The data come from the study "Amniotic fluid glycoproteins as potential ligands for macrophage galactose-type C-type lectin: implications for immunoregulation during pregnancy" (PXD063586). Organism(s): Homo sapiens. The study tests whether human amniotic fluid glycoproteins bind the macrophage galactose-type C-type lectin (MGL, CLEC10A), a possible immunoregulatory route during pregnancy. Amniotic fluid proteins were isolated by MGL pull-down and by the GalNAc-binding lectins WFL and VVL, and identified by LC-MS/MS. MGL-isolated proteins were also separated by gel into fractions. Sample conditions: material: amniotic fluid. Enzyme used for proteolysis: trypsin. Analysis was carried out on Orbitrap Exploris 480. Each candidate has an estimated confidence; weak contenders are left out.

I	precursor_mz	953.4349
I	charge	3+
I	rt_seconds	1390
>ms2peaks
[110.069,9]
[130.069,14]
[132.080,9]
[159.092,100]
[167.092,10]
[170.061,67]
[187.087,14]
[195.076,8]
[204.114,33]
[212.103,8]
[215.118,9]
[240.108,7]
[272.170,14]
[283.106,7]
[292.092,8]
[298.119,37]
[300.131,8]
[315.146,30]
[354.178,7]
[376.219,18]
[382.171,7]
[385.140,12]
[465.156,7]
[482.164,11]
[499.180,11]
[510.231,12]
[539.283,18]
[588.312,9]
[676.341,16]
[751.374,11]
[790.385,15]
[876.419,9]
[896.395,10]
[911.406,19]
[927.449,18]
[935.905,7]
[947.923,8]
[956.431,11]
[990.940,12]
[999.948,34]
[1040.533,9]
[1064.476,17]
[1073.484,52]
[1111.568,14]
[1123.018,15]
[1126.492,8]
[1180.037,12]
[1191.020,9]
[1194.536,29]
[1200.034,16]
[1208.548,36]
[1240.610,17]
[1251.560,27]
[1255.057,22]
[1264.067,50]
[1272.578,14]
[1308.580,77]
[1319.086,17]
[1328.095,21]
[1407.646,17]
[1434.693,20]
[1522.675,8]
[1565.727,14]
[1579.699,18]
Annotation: {"y3": 376.219, "y4": 539.283, "y5": 676.341, "y6": 790.385, "y7": 927.449, "y8": 1040.533, "y9": 1111.568, "y10": 1240.610, "y11": 1434.693, "y12": 1565.727, "y14^2+": 876.419, "y15^2+": 956.431, "y16^2+": 999.948, "y17^2+": 1073.484, "y18^2+": 1123.018, "y19^2+": 1180.037, "y20^2+": 1208.548, "y21^2+": 1272.578, "b2": 315.146, "y15-NH3^2+": 947.923, "y16-H2O^2+": 990.940, "y17-H2O^2+": 1064.476, "y20-NH3^2+": 1200.034, "y21-NH3^2+": 1264.067, "y22-NH3^2+": 1328.095, "b2-NH3": 298.119, "internal QGN": 300.131, "immonium H": 110.069, "immonium W": 159.092}
Candidate: WQQGNVFSC[Carbamidomethyl]SVMH[Carbamidomethyl]EALHNHYTQK, 0.75
Neutral mass: 2857.283 Da